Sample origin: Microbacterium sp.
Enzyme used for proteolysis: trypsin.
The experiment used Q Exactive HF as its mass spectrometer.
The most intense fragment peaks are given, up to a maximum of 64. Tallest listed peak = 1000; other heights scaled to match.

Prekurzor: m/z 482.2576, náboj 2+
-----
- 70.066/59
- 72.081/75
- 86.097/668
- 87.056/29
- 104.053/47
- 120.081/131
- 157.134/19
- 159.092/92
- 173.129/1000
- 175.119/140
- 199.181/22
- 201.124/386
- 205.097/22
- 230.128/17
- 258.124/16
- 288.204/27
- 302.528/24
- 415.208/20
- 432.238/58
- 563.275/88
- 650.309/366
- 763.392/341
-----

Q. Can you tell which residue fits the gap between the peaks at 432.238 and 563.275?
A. The residue matching the gap of 131.037 is methionine (M), residue mass 131.040.

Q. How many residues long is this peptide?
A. Number of residues: 8.

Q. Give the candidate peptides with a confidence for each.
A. SLLSMWAR
Probability correct: 0.99

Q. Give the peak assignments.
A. imm L/I = 86.097, imm M = 104.053, imm W = 159.092, a2 = 173.129, y1 = 175.119, b2 = 201.124, internal WA-28 = 230.128, internal WA = 258.124, y3-17 = 415.208, y3 = 432.238, y4 = 563.275, y5 = 650.309, y6 = 763.392

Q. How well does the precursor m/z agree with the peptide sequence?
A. The m/z calculates to 482.2577, so the error is -0.1 ppm.

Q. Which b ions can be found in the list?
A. b2.